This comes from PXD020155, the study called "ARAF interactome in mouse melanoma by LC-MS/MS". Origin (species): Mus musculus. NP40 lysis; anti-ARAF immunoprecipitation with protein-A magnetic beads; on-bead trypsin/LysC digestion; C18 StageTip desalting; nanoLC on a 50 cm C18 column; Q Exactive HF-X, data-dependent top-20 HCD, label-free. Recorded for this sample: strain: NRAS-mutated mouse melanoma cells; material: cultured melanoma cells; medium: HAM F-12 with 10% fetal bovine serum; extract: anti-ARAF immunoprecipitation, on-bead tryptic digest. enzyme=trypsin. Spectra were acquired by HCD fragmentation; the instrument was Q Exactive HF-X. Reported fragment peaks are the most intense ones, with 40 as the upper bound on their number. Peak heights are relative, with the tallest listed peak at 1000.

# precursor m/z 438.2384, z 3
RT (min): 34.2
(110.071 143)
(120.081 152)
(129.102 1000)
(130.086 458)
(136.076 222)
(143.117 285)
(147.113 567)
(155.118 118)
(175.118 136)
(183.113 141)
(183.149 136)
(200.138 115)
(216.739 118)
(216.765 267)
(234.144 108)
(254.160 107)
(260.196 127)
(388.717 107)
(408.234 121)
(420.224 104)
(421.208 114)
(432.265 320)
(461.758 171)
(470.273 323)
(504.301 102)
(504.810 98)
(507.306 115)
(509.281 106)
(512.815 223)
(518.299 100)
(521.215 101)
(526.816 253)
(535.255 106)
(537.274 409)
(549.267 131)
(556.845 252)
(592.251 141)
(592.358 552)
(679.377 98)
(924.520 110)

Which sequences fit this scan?
RPPGEPLQGFSK (secure)

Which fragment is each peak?
120.081: imm(F); 129.102: y1-H2O; 130.086: y1-NH3; 147.113: y1; 234.144: y2; 254.160: b2; 388.717: y7++; 408.234: b4; 420.224: y4-H2O; 421.208: y4-NH3; 509.281: a5; 537.274: b5; 549.267: y5-NH3; 679.377: y6